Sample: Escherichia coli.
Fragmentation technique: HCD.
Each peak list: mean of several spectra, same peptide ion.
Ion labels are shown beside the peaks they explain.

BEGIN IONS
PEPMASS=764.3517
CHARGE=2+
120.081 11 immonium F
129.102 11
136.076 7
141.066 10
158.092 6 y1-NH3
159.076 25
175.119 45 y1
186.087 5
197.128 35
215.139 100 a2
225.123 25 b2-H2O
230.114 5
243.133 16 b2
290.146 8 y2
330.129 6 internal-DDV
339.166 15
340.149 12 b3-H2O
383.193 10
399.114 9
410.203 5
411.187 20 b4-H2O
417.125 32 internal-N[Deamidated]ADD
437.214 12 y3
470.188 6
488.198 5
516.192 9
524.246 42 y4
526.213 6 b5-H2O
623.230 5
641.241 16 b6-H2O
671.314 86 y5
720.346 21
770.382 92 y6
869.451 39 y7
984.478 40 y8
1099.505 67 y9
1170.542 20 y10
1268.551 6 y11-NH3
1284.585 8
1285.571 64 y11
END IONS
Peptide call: ELN[Deamidated]ADDVVFSFDR
Chance of being right: 0.99
Elemental formula: C67H98N16O25
Bond coverage: 11 of 12
Protein: Dipeptide-binding protein (dppA, P23847)
Location: 112-124
Protein's organism: Escherichia coli
Order not fixed by the main ion series: E1-L2